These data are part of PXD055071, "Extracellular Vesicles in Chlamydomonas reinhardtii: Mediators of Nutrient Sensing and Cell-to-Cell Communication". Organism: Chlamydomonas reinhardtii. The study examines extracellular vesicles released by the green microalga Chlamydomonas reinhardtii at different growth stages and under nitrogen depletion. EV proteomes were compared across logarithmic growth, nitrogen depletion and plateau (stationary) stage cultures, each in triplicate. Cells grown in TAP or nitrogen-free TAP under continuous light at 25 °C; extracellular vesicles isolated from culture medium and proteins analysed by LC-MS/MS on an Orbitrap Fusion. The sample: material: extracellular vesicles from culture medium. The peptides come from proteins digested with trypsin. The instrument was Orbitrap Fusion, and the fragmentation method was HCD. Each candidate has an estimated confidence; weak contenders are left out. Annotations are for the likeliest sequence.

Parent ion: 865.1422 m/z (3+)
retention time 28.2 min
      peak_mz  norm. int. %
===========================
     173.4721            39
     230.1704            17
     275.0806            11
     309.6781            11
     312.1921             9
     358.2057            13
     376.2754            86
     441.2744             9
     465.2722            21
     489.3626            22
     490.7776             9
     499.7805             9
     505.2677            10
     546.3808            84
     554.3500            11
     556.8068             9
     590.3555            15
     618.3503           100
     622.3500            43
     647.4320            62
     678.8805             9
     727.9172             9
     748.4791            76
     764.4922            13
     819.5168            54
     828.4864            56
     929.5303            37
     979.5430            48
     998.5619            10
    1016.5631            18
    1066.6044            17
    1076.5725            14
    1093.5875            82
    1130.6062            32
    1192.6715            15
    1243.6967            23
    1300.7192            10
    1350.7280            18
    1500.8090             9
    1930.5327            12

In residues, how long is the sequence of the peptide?
The peptide has 20 residues.

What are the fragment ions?
376.28: y1
489.36: y2
546.38: y3
647.43: y4
748.48: y5
819.52: y6
979.54: y7
1093.59: y8
1192.67: y9
1350.73: y11
505.27: b2
618.35: b3
828.49: b5
929.53: b6
1016.56: b7
1130.61: b8
1243.70: b9
1300.72: b10
1500.81: b12
1076.57: y8-17
554.35: b3-64
764.49: b5-64
998.56: b7-18
590.36: a3
275.08: internal NC[Carbamidomethyl]
312.19: internal PLT
230.17: cleaved tag

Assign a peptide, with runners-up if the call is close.
[TMT6plex]-M[Oxidation]QLPLTSNLGTVNC[Carbamidomethyl]ATTGIK[TMT6plex]
Probability correct: 0.99

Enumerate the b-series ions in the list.
b2, b3, b5, b6, b7, b8, b9, b10 and b12.

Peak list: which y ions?
y1, y2, y3, y4, y5, y6, y7, y8, y9 and y11.